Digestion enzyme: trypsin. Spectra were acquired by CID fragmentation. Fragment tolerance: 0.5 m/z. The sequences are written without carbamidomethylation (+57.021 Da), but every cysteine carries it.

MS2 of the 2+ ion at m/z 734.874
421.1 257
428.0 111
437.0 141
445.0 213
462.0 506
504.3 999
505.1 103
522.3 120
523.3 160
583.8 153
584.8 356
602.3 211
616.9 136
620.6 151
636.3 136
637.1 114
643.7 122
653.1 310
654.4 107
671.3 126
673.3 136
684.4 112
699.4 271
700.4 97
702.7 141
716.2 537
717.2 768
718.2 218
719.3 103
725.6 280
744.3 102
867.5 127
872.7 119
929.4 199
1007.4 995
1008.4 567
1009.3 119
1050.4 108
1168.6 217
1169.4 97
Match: SAAAPAAGGAAAPAAESK, 99%
Molecular formula: C61H101N19O23
Precursor neutral mass: 1467.733 Da
Specificity: one end was not made by the enzyme
Order not fixed by the main ion series: S1-A3, P5-A7, P13-K18
Fragment annotation:
437.0  y10 2+
522.3  b7-H2O
584.8  y14 2+
602.3  y6
620.6  y15 2+
636.3  b9-H2O
654.4  b9
673.3  y7
744.3  y8
867.5  b12
929.4  y11
1168.6  y14
1169.4  y14 isotope